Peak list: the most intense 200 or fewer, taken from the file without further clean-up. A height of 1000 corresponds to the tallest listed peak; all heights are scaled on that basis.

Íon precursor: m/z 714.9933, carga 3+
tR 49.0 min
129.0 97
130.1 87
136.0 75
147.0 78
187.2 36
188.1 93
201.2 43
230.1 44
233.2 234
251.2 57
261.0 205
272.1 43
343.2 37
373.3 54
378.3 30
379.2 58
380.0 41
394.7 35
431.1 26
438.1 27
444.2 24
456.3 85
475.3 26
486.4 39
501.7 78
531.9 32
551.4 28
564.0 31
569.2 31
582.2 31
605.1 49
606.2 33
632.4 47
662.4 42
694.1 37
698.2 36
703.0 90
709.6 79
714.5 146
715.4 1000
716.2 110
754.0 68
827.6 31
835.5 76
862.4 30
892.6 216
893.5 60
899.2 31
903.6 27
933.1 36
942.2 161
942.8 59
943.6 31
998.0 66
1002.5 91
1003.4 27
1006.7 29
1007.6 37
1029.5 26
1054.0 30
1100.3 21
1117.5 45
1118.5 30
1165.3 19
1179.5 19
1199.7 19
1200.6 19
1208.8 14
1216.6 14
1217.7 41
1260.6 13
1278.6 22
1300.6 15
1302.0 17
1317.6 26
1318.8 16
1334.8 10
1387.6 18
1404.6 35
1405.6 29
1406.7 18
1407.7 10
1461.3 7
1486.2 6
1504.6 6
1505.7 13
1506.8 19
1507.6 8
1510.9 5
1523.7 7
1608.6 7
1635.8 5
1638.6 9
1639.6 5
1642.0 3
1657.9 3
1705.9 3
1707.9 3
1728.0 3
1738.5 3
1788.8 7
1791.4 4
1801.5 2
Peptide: MEVDYTSTVDQRLPECEK 0.99
Modified residues: none; Formula: C89H143N23O34S2; Explained intensity: 36%; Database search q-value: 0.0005; Neutral mass: 2141.958 Da; Stretches of unproven order: Q11-L13, C16-E17
Fragment ions:
y1 147.0
y3 379.2
y5 605.1
y8 1002.5
y8++ 501.7
y9 1117.5
y9+++ 373.3
y10 1216.6
y11 1317.6
y12 1404.6
y12++ 703.0
y13 1505.7
y15++ 892.6
y16++ 942.2
y17++ 1006.7
b2 261.0
b4 475.3
b14 1635.8
y1-H2O 129.0
y11-NH3 1300.6
y12-NH3 1387.6
y16-H2O++ 933.1
a2 233.2
a8 899.2
imm. Y 136.0
y8 13C 1003.4
y9 13C 1118.5
y11 13C 1318.8
y12 13C 1405.6

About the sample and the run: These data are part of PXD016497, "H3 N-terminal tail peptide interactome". Species sampled: Xenopus laevis. Sample details: material: egg extract; extract: biotinylated H3.3 N-terminal tail peptide pull-down, streptavidin beads. The digestion used trypsin. Run on Orbitrap Fusion, fragmented with HCD. MS2 resolution: low (0.5 m/z tolerance).